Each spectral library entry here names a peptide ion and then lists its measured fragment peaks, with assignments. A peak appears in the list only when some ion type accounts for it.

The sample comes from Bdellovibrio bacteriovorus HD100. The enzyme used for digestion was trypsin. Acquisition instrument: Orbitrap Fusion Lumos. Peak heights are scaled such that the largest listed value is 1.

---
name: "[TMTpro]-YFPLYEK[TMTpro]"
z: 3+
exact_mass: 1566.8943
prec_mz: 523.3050
moz: [136.076, 305.214, 440.283, 451.320, 468.278, 562.352, 580.362, 587.351, 615.346, 743.425, 797.489, 825.487, 856.517]
h: [0.32, 0.29, 0.10, 0.59, 0.54, 0.09, 0.27, 0.12, 1.00, 0.25, 0.10, 0.12, 0.05]
ion: ["imm Y", "cleaved tag", "a1", "y1", "b1", "y2-H2O", "y2", "a2", "b2", "y3", "a4", "b4", "y4"]
Assignment confidence: confident

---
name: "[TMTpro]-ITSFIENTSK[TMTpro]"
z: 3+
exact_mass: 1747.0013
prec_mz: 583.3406
moz: [120.081, 215.138, 216.097, 226.082, 243.134, 244.092, 305.214, 368.220, 368.712, 390.303, 418.298, 451.319, 501.334, 519.346, 538.351, 588.367, 606.377, 621.387, 639.398, 725.451, 735.434, 736.419, 753.445, 838.534, 864.471, 865.457, 866.532, 882.483, 967.578, 995.571, 1109.614]
h: [0.25, 0.02, 0.04, 0.04, 0.03, 0.03, 0.08, 0.06, 0.04, 0.06, 0.22, 0.39, 0.03, 0.12, 0.54, 0.29, 0.52, 0.02, 0.17, 0.21, 0.28, 0.11, 1.00, 0.03, 0.06, 0.08, 0.21, 0.06, 0.01, 0.13, 0.01]
ion: ["imm F", "IE-CO internal", "NT internal", "EN-H2O internal", "IE internal", "EN internal", "cleaved tag", "y4-H2O++", "y4-NH3++", "a1", "b1", "y1", "b2-H2O", "b2", "y2", "b3-H2O", "b3", "y3-H2O", "y3", "a4", "b4-H2O", "y4-NH3", "b4", "a5", "y5-H2O", "y5-NH3", "b5", "y5", "a6", "b6", "b7"]
Assignment confidence: confident

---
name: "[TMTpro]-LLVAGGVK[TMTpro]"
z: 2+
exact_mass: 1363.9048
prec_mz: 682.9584
moz: [305.214, 390.303, 418.298, 451.320, 503.387, 531.382, 550.387, 602.456, 607.409, 630.450, 664.430, 673.954, 701.487, 735.468, 758.509, 815.531, 834.536, 886.601, 914.598, 947.620]
h: [0.35, 0.32, 1.00, 0.63, 0.10, 1.00, 0.12, 0.11, 0.26, 0.78, 0.73, 0.04, 0.46, 0.93, 0.17, 0.24, 0.49, 0.05, 0.29, 0.41]
ion: ["cleaved tag", "a1", "b1", "y1", "a2", "b2", "y2", "a3", "y3", "b3", "y4", "parent-H2O++", "b4", "y5", "b5", "b6", "y6", "a7", "b7", "y7"]
Assignment confidence: confident